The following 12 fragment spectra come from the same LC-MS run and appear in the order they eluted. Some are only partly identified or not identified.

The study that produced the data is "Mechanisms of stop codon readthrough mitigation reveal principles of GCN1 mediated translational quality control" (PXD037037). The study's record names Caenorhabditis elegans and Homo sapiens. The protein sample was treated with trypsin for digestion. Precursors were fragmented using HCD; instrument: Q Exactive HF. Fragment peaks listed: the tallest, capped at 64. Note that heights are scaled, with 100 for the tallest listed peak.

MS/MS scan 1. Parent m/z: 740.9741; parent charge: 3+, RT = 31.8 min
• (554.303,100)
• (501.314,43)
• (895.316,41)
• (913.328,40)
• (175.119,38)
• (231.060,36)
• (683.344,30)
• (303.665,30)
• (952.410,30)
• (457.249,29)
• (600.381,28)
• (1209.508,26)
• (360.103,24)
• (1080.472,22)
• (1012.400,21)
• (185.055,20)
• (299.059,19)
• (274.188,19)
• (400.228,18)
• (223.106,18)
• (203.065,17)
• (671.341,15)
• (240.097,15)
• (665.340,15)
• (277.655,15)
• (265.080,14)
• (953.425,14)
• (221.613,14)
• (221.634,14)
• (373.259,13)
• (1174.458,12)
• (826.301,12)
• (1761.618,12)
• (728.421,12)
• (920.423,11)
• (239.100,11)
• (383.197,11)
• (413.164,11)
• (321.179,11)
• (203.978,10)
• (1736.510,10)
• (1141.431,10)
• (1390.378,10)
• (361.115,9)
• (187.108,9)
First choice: M(ox)REDYDSVEQD(-h2o)GDEPGPQR (45%); or M(ox)REDYDSVEQDGD(-h2o)EPGPQR (45%)
Protein match: RNA-binding protein 8A (RBM8A, Q9Y5S9) | Residues: 50-68
Peak labels for the first candidate: {"y5": 554.303, "b7-H2O": 895.316, "b7": 913.328, "y1": 175.119, "y6": 683.344, "y9": 952.410, "y4": 457.249, "y11": 1209.508, "y10": 1080.472, "b8": 1012.400, "internal DS-H2O": 185.055, "y3": 400.228, "internal DS": 203.065, "y6-H2O": 665.340, "y5^2": 277.655, "b6": 826.301, "y3-NH3": 383.197, "b9": 1141.431, "internal SV": 187.108}

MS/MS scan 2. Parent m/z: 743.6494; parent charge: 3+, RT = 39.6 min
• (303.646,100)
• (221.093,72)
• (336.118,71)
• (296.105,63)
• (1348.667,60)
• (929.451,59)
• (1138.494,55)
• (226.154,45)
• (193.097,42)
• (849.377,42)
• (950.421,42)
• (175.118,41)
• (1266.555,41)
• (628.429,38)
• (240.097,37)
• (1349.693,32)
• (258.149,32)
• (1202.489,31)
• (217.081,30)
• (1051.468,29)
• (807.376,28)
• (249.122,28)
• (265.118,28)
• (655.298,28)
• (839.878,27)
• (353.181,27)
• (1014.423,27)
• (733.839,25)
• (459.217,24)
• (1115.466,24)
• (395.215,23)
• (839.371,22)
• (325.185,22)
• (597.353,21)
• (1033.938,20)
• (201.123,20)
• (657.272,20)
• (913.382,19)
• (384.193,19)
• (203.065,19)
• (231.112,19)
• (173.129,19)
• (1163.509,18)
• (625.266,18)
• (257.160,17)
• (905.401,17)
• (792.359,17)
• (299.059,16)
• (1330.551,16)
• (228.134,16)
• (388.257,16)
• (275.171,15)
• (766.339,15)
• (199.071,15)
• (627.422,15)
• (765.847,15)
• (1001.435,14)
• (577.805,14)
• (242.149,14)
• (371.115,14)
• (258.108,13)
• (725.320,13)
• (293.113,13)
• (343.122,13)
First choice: YGDSEFTVQSTTGHC(cam)VHM(ox)R(cit) (25%)
Peak labels: {"b2": 221.093, "b3": 336.118, "a2": 193.097, "y7-CH4SO": 849.377, "y8-CH4SO": 950.421, "y11-CH4SO": 1266.555, "y10": 1202.489, "y9-CH4SO": 1051.468, "y14-CH4SO^2": 807.376, "y5-CH4SO": 655.298, "y14^2 M+1": 839.878, "y8": 1014.423, "y13-CH4SO^2": 733.839, "y9": 1115.466, "y14^2": 839.371, "y11-NH3^2": 657.272, "y7": 913.382, "y6-CH4SO": 792.359, "y11": 1330.551, "y13^2": 765.847}

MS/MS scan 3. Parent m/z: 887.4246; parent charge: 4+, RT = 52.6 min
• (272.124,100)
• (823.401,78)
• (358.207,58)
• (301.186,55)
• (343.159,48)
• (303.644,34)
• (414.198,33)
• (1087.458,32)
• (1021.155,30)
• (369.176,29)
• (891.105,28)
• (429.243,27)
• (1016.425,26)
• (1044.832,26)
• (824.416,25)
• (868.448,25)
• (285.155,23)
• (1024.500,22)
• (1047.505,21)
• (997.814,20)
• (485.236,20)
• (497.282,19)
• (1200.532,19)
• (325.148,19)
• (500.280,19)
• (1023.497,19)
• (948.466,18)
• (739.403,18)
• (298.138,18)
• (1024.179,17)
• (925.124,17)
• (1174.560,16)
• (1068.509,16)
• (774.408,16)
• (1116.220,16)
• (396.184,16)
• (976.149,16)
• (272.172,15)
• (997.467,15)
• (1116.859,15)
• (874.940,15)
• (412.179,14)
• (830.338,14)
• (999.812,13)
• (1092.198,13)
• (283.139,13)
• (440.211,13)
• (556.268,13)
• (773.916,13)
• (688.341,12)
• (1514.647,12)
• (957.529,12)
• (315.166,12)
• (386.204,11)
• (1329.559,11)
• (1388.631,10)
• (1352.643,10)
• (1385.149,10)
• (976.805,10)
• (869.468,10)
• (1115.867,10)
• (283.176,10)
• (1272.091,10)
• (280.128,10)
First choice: AEAAAAAM(ox)ATPARPGEAEDAAERPLQDEPAAAAGPGK with an M+1 precursor (20%); or AEAAAAAM(ox)ATPAR(cit)PGEAEDAAERPLQDEPAAAAGPGK (5%); or AEAAAAAM(ox)ATPARPGEAEDAAER(cit)PLQDEPAAAAGPGK (5%)
Peak labels for the first candidate: {"b3": 272.124, "y4": 358.207, "y3": 301.186, "b4": 343.159, "b5": 414.198, "y31^3": 1021.155, "internal EPAA": 369.176, "y27^3": 891.105, "y5": 429.243, "y32^3": 1044.832, "y10": 868.448, "internal AAAA": 285.155, "b6": 485.236, "b4-H2O": 325.148, "y6": 500.280, "y21-H2O^2": 1023.497, "y29^3": 948.466, "y9": 739.403, "internal EPA": 298.138, "y33^3": 1068.509, "b5-H2O": 396.184, "y30^3": 997.467, "y18^2": 874.940, "y34^3": 1092.198, "internal AGPG": 283.139, "b7": 556.268, "a4": 315.166, "a5": 386.204, "y35^3": 1115.867, "y3-H2O": 283.176, "internal EPA-H2O": 280.128}

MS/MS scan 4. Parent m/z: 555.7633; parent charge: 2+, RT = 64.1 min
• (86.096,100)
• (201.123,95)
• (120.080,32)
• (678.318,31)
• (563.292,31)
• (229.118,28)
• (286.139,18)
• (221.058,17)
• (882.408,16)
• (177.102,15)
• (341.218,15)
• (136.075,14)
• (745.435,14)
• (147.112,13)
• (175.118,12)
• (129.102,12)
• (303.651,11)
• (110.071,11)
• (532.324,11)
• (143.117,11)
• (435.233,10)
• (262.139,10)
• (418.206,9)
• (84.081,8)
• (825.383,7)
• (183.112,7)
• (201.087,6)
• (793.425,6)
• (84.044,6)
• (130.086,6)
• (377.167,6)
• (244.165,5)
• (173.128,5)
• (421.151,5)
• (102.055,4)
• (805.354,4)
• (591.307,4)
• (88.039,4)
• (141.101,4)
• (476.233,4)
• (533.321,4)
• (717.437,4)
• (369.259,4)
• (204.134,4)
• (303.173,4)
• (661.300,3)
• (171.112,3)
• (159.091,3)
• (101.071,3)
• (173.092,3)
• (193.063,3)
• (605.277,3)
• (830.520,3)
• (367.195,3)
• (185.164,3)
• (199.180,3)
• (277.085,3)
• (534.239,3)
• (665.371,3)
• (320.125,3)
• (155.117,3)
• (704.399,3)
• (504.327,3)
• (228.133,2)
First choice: DLGFN(deam)GAPYR (99%)
Mods: deamidation on N5 | Mass error: -1.9 ppm | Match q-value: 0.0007 | Protein match: FACT complex subunit SPT16 (SUPT16H, Q9Y5B9) | Residues: 803-812
Peak labels: {"imm. L/I": 86.096, "a2": 201.123, "imm. F": 120.080, "y6": 678.318, "y5": 563.292, "b2": 229.118, "b3": 286.139, "y8": 882.408, "imm. Y": 136.075, "y1": 175.118, "internal LG-CO": 143.117, "y3": 435.233, "y3-NH3": 418.206, "y7": 825.383, "a1": 88.039, "internal LG": 171.112, "internal GFN(deam)": 320.125}

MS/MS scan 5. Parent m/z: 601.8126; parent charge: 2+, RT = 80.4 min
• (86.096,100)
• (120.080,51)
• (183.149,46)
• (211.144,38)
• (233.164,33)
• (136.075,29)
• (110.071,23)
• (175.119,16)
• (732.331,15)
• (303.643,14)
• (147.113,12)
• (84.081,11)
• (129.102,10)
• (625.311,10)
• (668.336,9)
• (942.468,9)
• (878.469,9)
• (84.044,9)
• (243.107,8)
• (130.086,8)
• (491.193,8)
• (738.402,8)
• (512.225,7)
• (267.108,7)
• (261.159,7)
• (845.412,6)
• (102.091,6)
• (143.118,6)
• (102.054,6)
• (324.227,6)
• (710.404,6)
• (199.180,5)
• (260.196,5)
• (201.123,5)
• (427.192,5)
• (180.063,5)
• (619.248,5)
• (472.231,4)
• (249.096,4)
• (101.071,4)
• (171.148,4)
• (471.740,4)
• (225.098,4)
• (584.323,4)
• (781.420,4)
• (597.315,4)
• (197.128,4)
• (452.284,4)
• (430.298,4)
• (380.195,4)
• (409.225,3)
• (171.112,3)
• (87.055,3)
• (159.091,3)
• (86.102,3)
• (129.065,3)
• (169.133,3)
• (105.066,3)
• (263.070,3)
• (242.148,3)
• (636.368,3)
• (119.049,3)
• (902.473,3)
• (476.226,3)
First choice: LFPLIQTM(ox)HS (80%)
Peak labels: {"imm. L/I": 86.096, "imm. F": 120.080, "internal PL-CO": 183.149, "internal PL": 211.144, "a2": 233.164, "imm. H": 110.071, "y6": 732.331, "y6-CH4SO": 668.336, "y8": 942.468, "y8-CH4SO": 878.469, "imm. Q-NH3": 84.044, "y2": 243.107, "y4": 491.193, "b2": 261.159, "y7": 845.412, "internal PLI": 324.227, "y4-CH4SO": 427.192, "y5": 619.248, "imm. Q": 101.071, "y8^2": 471.740, "y2-H2O": 225.098, "y7-CH4SO": 781.420, "internal PLIQ": 452.284, "internal IQ": 242.148}

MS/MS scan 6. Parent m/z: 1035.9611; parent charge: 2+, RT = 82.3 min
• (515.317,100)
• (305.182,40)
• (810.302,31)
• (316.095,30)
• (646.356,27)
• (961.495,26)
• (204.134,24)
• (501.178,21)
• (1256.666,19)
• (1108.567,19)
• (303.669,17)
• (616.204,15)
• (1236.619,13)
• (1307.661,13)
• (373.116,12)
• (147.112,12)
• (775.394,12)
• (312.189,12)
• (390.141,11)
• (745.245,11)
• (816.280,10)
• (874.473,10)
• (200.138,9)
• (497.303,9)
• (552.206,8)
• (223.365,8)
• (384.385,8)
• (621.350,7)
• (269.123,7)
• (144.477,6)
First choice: EGM(ox)GQDEAQFSVEMPLTGK with an M+1 precursor (99%)
Mods: oxidation on M3 | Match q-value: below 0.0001 | Protein match: Splicing factor Cactin (CACTIN, Q8WUQ7) | Residues: 612-630
Peak labels: {"y5": 515.317, "y3": 305.182, "b3-H2O": 316.095, "y6": 646.356, "y9": 961.495, "y2": 204.134, "b5-H2O": 501.178, "y10": 1108.567, "b6-H2O": 616.204, "y11": 1236.619, "y12": 1307.661, "b4-H2O": 373.116, "y1": 147.112, "y7": 775.394, "internal PLT": 312.189, "internal GM(ox)GQ": 390.141, "b7-H2O": 745.245, "b8-H2O": 816.280, "y8": 874.473, "y5-H2O": 497.303}

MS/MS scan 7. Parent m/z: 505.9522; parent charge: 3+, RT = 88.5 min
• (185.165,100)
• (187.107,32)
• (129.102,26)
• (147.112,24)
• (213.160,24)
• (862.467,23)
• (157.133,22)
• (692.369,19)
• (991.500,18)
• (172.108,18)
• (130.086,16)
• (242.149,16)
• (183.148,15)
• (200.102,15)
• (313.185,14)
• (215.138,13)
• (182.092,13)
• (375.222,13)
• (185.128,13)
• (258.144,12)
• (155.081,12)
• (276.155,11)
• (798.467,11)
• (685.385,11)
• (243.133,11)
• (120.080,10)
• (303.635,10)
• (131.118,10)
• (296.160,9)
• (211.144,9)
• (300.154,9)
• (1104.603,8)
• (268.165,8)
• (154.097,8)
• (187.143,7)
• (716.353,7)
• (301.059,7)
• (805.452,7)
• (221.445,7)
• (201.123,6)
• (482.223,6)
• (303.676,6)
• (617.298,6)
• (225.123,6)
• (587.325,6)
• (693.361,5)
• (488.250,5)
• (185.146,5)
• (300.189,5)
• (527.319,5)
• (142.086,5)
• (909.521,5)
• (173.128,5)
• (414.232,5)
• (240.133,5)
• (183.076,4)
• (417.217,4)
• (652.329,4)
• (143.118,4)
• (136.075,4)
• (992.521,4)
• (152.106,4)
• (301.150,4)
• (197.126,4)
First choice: VLQALEGLK(cm)MVEK (75%)
Peak labels: {"a2": 185.165, "y1-H2O": 129.102, "y1": 147.112, "b2": 213.160, "y7": 862.467, "y5": 692.369, "y8": 991.500, "y1-NH3": 130.086, "internal LQA": 313.185, "y3": 375.222, "y2-H2O": 258.144, "y2": 276.155, "b12^2": 685.385, "internal LEG": 300.154, "y9": 1104.603, "y6": 805.452, "y4-H2O": 488.250, "internal K(cm)MV": 417.217}

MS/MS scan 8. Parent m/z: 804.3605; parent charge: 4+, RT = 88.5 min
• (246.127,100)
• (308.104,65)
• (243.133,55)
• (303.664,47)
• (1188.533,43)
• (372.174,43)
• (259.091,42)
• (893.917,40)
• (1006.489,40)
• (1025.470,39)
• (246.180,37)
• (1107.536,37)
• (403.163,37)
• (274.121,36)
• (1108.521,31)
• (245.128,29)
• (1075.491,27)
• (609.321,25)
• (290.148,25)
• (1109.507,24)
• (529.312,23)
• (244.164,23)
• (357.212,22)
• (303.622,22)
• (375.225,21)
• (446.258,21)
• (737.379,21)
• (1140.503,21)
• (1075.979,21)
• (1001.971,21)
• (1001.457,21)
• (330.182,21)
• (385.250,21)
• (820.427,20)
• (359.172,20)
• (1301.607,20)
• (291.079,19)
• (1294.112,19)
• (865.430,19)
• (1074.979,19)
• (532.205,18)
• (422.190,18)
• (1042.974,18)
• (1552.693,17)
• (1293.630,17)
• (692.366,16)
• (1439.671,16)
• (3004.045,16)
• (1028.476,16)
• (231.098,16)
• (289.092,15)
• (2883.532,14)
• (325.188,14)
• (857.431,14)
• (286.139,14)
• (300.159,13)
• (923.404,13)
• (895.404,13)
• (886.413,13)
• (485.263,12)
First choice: AAFC(cam)LEELMM(ox)TNPHNHLYC(cam)QQYAEVK with an M+1 precursor (90%); or AAFC(cam)LEELM(ox)MTNPHNHLYC(cam)QQYAEVK with an M+1 precursor (10%)
Mods: carbamidomethylation on C4, oxidation on M10 and carbamidomethylation on C19 | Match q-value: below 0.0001 | Protein match: ER membrane protein complex subunit 2 (EMC2, Q15006) | Residues: 174-199
Peak labels for the first candidate: {"y9": 1188.533, "internal LEE": 372.174, "y14^2": 893.917, "y8": 1025.470, "y2": 246.180, "internal C(cam)LE": 403.163, "y5": 609.321, "b3": 290.148, "y3-H2O": 357.212, "y3": 375.225, "y4": 446.258, "y6": 737.379, "y18^2": 1140.503, "y16^2": 1001.457, "y10": 1301.607, "y7": 865.430, "y17^2": 1074.979, "internal C(cam)LEE": 532.205, "y17-CH4SO^2": 1042.974, "y12": 1552.693, "b22^3": 923.404}

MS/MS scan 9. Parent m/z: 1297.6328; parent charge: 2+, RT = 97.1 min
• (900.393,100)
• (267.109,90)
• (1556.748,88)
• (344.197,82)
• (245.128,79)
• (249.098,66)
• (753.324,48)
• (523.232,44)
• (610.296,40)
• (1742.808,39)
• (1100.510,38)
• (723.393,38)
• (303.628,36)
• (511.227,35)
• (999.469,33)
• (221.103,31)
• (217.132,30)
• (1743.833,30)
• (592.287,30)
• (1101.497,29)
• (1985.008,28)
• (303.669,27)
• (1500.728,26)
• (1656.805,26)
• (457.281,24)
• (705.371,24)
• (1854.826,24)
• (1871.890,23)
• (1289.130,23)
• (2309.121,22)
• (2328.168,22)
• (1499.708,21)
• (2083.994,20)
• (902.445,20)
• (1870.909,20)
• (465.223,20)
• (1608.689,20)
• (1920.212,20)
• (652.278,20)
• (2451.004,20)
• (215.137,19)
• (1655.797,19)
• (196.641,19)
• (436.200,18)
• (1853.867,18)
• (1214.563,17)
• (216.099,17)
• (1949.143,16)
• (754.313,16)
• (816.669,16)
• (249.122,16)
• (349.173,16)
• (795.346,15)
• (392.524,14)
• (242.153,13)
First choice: EHPFVLQ(deam)SVGGQTLTVFTESSSDK (50%); or EHPFVLQSVGGQTLTVFTESSSDK with an M+1 precursor (10%)
Peak labels for the first candidate: {"y8": 900.393, "b2": 267.109, "y15": 1556.748, "internal PFV": 344.197, "internal PF": 245.128, "b2-H2O": 249.098, "y7": 753.324, "y5": 523.232, "b5": 610.296, "y10": 1100.510, "b6": 723.393, "b4": 511.227, "y9": 999.469, "internal PF-CO": 217.132, "b5-H2O": 592.287, "y19": 1985.008, "y16 M+1": 1656.805, "internal PFVL": 457.281, "b6-H2O": 705.371, "y18-NH3": 1854.826, "y18": 1871.890, "parent-NH3^2": 1289.130, "y22": 2328.168, "y14": 1499.708, "y6": 652.278, "internal TL": 215.137, "y16": 1655.797, "y4": 436.200, "y18-H2O": 1853.867, "internal FT": 249.122, "y3": 349.173}

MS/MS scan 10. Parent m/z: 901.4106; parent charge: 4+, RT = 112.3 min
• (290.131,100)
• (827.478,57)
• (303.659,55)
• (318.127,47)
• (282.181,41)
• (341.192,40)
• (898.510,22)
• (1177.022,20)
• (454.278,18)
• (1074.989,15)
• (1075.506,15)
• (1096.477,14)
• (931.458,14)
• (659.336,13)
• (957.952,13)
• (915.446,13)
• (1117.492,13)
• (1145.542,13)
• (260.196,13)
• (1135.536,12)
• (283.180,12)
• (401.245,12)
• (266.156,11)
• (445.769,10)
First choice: MWPLAFGSGMGLGM(ox)AYSNC(cam)QHDFQAPYLLHGK with an M+2 precursor (80%); or MWPLAFGSGM(ox)GLGMAYSNC(cam)QHDFQAPYLLHGK with an M+2 precursor (5%)
Protein match: MICOS complex subunit MIC10 (MICOS10, Q5TGZ0) | Residues: 40-71
Peak labels for the first candidate: {"a2": 290.131, "y7": 827.478, "b2": 318.127, "internal PLA": 282.181, "y3": 341.192, "y8": 898.510, "y20^2": 1177.022, "y4": 454.278, "y18^2": 1074.989, "y16^2": 957.952, "b11-H2O": 1117.492}

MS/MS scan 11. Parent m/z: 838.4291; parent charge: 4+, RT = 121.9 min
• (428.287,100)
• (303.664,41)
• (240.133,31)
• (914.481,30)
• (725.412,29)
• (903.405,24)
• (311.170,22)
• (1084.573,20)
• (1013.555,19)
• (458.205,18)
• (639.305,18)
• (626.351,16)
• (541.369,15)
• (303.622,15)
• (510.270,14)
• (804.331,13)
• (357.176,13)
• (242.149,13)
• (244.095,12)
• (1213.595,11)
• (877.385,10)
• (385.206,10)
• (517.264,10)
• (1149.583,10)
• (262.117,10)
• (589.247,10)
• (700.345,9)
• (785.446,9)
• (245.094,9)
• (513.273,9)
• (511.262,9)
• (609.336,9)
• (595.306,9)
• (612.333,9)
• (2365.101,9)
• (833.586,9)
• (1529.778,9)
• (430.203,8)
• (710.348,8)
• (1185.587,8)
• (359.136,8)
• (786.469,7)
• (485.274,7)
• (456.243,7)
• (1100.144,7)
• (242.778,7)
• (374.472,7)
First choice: IQDVGLVPMGGVM(ox)SGAVPAAAAQEAVEEDIPIAK with an M+1 precursor (60%); or IQDVGLVPM(ox)GGVMSGAVPAAAAQEAVEEDIPIAK with an M+1 precursor (30%)
Protein match: Large ribosomal subunit protein bL12m (MRPL12, P52815) | Residues: 92-125
Peak labels for the first candidate: {"y4": 428.287, "internal PAA": 240.133, "y8": 914.481, "b7": 725.412, "internal PAAA": 311.170, "y10": 1084.573, "y9": 1013.555, "b6": 626.351, "y5": 541.369, "internal PAAAAQ": 510.270, "b3": 357.176, "b2": 242.149, "internal DVGL": 385.206, "b12-NH3": 1149.583, "internal PMGGVM(ox)": 589.247, "y7": 785.446, "b5": 513.273, "b6-NH3": 609.336, "a5": 485.274, "b4": 456.243}

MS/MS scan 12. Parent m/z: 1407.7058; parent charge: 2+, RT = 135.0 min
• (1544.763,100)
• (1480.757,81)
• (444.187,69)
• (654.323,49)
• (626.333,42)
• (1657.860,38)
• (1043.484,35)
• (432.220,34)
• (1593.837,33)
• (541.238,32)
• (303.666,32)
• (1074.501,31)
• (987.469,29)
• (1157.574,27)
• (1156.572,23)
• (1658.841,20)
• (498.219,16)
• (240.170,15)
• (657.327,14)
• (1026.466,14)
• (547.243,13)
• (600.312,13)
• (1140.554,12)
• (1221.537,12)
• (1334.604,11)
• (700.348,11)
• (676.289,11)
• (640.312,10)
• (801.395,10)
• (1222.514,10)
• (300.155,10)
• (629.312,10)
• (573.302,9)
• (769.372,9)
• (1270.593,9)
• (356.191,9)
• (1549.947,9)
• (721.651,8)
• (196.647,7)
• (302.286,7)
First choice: EFGAGPLFN(-nh3)QILPLLM(ox)SPTLEDQER (25%); or EFGAGPLFNQ(-nh3)ILPLLM(ox)SPTLEDQER (10%)
Peak labels for the first candidate: {"y13": 1544.763, "b14": 1480.757, "b5-H2O": 444.187, "b7-H2O": 654.323, "y14": 1657.860, "y3": 432.220, "b15": 1593.837, "b6-H2O": 541.238, "y9": 1074.501, "y8": 987.469, "b11": 1157.574, "b10-H2O": 1026.466, "y4": 547.243, "b11-NH3": 1140.554, "y10": 1221.537, "y11": 1334.604, "y5": 676.289, "b8-H2O": 801.395}